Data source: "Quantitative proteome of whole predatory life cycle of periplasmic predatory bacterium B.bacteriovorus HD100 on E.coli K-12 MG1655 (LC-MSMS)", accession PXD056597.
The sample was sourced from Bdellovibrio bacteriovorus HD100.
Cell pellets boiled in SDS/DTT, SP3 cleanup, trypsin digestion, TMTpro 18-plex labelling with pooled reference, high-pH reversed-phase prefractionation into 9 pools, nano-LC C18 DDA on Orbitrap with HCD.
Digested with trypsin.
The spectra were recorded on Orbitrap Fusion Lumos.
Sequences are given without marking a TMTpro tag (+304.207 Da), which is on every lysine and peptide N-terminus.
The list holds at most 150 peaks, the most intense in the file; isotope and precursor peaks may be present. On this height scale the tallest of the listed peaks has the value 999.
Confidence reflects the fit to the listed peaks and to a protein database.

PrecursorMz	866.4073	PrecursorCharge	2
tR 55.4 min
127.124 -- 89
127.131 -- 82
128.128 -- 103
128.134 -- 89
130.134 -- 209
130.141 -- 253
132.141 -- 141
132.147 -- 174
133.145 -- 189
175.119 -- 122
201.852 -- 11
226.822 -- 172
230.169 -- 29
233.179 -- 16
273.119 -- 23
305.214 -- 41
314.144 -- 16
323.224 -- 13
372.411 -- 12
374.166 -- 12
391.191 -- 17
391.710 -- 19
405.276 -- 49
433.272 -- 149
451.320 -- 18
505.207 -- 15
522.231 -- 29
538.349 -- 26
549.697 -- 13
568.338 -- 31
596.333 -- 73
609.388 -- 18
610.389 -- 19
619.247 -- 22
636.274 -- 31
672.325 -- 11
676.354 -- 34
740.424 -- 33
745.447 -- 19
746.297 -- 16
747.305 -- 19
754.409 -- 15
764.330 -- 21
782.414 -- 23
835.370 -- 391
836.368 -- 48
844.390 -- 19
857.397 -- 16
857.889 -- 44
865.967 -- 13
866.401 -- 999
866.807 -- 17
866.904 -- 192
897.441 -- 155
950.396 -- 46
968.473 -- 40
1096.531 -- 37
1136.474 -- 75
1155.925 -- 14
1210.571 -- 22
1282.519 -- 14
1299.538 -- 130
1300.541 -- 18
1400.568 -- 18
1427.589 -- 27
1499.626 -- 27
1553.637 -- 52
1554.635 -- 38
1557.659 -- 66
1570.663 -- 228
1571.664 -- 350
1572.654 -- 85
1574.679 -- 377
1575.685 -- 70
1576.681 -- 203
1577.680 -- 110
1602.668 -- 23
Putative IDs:
1) QYWDAQNMTDR (confidence 99%)
Modified residues: only the fixed ones; Elemental formula: C68[13C]7H111N19[15N]2O24S; Monoisotopic mass: 1730.8007 Da; Share of listed intensity explained: 66%; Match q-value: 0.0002; Source protein: Aminopeptidase N (pepN, Q6MK88); Location: 706-716; Organism: Bdellovibrio bacteriovorus
Marked peaks:
127.124	reporter
127.131	reporter
128.128	reporter
128.134	reporter
130.134	reporter
130.141	reporter
132.141	reporter
132.147	reporter
133.145	reporter
175.119	y1
273.119	y2-NH3
305.214	whole tag
314.144	internal AQN
374.166	y3-NH3
391.191	y3
405.276	a1
433.272	b1
505.207	y4-NH3
522.231	y4
568.338	a2
596.333	b2
619.247	y5-NH3
636.274	y5
747.305	y6-NH3
754.409	a3
764.330	y6
782.414	b3
835.370	y7
836.368	y7 13C
857.397	p-H2O^2
857.889	p-NH3^2
866.401	p^2
866.904	p^2 13C
897.441	b4
950.396	y8
968.473	b5
1096.531	b6
1136.474	y9
1210.571	b7
1282.519	y10-NH3
1299.538	y10
1300.541	y10 13C